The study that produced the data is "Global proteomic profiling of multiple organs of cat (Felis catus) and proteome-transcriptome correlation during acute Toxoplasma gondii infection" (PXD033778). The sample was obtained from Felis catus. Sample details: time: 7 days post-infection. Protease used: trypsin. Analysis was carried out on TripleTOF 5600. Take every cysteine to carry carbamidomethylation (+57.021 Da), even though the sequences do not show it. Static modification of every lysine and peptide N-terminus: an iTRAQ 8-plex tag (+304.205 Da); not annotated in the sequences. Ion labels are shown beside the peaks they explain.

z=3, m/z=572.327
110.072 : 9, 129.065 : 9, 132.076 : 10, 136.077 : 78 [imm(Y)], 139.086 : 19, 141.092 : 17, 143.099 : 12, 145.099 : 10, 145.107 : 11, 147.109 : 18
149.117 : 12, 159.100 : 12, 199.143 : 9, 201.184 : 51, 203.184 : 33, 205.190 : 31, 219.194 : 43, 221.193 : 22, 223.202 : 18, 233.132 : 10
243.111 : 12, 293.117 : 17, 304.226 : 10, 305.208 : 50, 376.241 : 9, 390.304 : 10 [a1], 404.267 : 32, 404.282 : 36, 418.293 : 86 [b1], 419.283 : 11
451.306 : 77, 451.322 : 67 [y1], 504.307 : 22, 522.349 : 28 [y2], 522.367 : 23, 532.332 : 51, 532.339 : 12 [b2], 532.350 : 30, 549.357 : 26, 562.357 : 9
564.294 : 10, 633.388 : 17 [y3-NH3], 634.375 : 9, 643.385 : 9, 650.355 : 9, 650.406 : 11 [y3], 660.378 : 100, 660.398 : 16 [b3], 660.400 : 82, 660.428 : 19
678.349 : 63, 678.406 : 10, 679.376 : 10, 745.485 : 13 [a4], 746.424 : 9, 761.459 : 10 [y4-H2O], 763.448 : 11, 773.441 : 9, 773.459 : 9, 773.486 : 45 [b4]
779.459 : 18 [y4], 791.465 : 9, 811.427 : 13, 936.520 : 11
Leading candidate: INQLYEQAK, probability 0.99
Mods: only the fixed ones | Chemical formula: C63[13C]14H127N19[15N]2O22 | Explained intensity: 26% | Bond coverage: 8 of 8 | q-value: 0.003 | Protein: PH domain-containing protein (FERMT2, A0ABI7WSG6) | Residues: 302-310 | Protein's organism: Felis catus | Observed mass: 1713.959 Da